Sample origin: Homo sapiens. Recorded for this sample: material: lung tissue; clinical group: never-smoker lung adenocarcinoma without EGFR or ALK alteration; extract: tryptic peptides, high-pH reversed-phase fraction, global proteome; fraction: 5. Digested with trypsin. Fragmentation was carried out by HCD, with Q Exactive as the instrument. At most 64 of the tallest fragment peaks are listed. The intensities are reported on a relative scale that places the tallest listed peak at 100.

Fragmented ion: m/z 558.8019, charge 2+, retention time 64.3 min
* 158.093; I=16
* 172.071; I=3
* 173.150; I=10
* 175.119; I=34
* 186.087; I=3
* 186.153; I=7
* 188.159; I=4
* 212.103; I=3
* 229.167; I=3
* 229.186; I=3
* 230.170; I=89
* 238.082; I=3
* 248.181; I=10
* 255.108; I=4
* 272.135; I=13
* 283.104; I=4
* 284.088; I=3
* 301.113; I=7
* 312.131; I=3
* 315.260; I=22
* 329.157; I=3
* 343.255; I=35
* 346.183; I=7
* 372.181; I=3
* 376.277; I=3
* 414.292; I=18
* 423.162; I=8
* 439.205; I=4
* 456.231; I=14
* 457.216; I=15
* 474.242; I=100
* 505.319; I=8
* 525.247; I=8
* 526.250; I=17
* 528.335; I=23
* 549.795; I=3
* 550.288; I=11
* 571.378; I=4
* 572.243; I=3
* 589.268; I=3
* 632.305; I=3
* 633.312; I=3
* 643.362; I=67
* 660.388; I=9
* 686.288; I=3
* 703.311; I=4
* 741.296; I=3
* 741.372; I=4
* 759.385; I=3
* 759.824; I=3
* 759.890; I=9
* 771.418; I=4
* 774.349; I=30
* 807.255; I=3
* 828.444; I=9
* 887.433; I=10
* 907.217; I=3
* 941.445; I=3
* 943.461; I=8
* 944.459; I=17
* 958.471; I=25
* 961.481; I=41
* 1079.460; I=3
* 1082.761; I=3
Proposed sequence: (+229.16)-IANDQGNR, likely, 80%; alternatively (+229.16)-LANDQGNR, long shot, 15%
I/L variants: identical fragment masses.
Peak assignments, taking the likeliest candidate: y1 (175.119) | y3 (346.183) | y4 (474.242) | y5 (589.268) | y6 (703.311) | y7 (774.349) | b1 (343.255) | b2 (414.292) | b3 (528.335) | b4 (643.362) | b5 (771.418) | b6 (828.444) | y1-NH3 (158.093) | y2-NH3 (272.135) | y3-NH3 (329.157) | y4-H2O (456.231) | y4-NH3 (457.216) | y5-NH3 (572.243) | y6-NH3 (686.288) | a1 (315.260) | precursor-H2O^2 (549.795) | precursor-NH3^2 (550.288) | int(GN) (172.071) | int(AN) (186.087) | int(AND) (301.113) | cleaved tag (230.170)